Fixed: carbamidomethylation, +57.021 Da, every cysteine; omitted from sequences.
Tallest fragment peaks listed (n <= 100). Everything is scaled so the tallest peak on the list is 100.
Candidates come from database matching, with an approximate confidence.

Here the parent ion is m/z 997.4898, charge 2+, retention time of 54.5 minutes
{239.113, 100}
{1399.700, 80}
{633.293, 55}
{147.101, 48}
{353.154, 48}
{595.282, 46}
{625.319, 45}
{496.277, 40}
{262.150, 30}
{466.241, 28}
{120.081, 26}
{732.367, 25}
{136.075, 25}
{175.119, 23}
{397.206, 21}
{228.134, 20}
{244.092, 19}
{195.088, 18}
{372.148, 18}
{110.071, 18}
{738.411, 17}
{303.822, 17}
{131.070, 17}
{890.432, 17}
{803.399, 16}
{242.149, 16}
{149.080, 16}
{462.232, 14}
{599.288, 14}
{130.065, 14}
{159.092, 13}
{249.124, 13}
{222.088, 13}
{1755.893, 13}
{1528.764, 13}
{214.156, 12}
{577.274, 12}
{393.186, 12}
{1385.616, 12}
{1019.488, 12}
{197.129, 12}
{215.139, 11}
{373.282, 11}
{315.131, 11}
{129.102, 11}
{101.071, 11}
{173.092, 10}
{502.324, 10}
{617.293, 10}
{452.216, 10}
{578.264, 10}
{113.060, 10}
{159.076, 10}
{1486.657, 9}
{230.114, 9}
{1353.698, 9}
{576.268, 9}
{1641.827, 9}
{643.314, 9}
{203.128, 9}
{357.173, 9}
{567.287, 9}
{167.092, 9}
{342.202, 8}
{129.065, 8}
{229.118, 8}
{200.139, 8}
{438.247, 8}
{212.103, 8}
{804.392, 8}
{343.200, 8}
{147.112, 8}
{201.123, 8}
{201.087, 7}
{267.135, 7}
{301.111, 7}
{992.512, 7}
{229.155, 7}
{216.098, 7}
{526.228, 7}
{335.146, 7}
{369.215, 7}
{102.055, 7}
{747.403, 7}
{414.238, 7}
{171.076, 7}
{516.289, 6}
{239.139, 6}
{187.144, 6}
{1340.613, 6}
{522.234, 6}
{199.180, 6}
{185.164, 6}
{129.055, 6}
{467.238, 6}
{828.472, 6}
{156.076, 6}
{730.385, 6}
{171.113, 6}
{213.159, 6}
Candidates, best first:
* THNLEPYFESFINNLR (90%)
Modified residues: none; Mass error: -2.2 ppm; Matched intensity: 33%; Bond coverage: 7 of 15; Organism: Homo sapiens; Residues the ladder does not order: T1-H2, P6-F8, E9-I12, N13-L15
What each peak is:
- 175.12: y1
- 516.29: y4
- 992.51: y8
- 1399.70: y11
- 1641.83: y13
- 239.11: b2
- 353.15: b3
- 466.24: b4
- 595.28: b5
- 643.31: y10-17^2+
- 335.15: b3-18
- 577.27: b5-18
- 578.26: b5-17
- 438.25: a4
- 567.29: a5
- 462.23: internal-SFIN
- 102.06: imm. E
- 110.07: imm. H
- 120.08: imm. F
- 136.08: imm. Y

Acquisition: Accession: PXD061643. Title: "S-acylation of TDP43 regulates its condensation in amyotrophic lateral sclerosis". The sample was taken from Homo sapiens. Experimental condition: strain: SH-SY5Y; material: cells; genotype: TurboID-TDP43 C244A mutant; extract: streptavidin pull-down. Proteins were subjected to digestion with trypsin. These are HCD spectra acquired on Q Exactive.